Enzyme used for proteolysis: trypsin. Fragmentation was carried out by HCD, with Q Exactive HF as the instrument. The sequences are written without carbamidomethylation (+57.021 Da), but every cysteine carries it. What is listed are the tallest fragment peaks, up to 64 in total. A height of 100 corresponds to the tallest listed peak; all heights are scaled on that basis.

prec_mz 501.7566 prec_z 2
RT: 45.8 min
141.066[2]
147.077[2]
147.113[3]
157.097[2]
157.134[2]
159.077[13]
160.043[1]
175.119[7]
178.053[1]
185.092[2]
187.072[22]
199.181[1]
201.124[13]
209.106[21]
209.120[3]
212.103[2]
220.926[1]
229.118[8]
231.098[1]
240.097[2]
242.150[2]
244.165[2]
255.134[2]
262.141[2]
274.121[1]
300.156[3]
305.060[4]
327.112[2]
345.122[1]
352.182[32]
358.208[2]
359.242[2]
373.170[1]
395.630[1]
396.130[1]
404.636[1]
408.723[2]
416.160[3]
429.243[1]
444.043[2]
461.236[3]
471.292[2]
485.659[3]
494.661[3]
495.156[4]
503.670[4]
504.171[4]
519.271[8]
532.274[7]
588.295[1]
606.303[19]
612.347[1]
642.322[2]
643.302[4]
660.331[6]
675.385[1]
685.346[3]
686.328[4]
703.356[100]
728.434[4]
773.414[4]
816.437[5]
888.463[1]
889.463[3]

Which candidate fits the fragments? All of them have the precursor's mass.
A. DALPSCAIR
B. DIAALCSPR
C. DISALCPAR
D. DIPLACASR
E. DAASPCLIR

Best fit: A

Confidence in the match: 99%
What each peak is: 703.356 is y6, 352.182 is y6^2+, 187.072 is b2, 606.303 is y5, 159.077 is a2, 519.271 is y4, 175.119 is y1, 816.437 is y7, 686.328 is y6-NH3, 416.160 is internal-PSCA, 300.156 is b3, 685.346 is y6-H2O, 157.097 is internal-PS-CO, 185.092 is internal-PS, 408.723 is y7^2+, 359.242 is y3, 327.112 is internal-PSC-H2O, 345.122 is internal-PSC, 588.295 is y5-H2O